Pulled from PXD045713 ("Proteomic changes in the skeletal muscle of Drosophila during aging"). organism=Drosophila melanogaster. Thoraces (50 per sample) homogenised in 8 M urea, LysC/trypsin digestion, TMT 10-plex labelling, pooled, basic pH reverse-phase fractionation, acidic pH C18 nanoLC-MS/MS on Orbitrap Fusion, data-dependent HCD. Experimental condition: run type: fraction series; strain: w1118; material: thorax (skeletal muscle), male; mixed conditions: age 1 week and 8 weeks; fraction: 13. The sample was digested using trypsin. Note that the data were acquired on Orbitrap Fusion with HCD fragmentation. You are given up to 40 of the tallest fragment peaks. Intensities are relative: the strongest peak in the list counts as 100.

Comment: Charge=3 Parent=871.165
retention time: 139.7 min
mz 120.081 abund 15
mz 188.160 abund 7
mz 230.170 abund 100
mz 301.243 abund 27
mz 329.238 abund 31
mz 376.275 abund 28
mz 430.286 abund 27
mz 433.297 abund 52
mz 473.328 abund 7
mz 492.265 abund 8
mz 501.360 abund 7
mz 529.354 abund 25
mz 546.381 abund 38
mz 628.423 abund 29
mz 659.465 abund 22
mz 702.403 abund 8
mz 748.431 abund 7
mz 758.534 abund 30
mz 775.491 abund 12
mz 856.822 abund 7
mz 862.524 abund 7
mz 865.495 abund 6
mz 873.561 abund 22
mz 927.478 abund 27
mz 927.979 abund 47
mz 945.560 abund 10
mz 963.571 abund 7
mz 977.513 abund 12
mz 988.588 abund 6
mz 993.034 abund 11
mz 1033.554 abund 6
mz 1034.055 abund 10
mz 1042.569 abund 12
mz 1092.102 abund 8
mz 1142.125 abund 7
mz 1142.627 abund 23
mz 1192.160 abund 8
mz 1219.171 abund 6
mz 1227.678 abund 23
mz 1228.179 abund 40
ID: (tmt)-VTVVFSTIFRDEDDVIIGK(tmt) (prob. 99%)
PTMs: a TMT 6/10/11-plex tag on the N-terminus and a TMT 6/10/11-plex tag on K19
Calculated monoisotopic mass: 2610.4674 Da
Bond coverage: 14 of 18
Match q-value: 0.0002
Protein match: Actin-related protein 2/3 complex subunit 2 (Arpc2, Q9VIM5)
Position in protein: 161-179
Taxon: Drosophila melanogaster
Precursor neutral mass: 2610.473 Da
Peak assignments: 376.275 is y1 +K(tmt) | 433.297 is y2 +G | 546.381 is y3 +I | 659.465 is y4 +I | 758.534 is y5 +V | 873.561 is y6 +D | 988.588 is y7 +D | 1142.125 is y18²⁺ | 329.238 is b1 +(tmt)-V | 430.286 is b2 +T | 529.354 is b3 +V | 628.423 is b4 +V | 775.491 is b5 +F | 862.524 is b6 +S | 963.571 is b7 +T | 927.478 is b14²⁺ | 1033.554 is b16²⁺ +VI | 945.560 is b7-H2O | 301.243 is a1 | 501.360 is a3 | 865.495 is p-NH3³⁺ | 120.081 is F immonium | 230.170 is intact tag | 927.979 is b14²⁺ 13C | 1034.055 is b16²⁺ 13C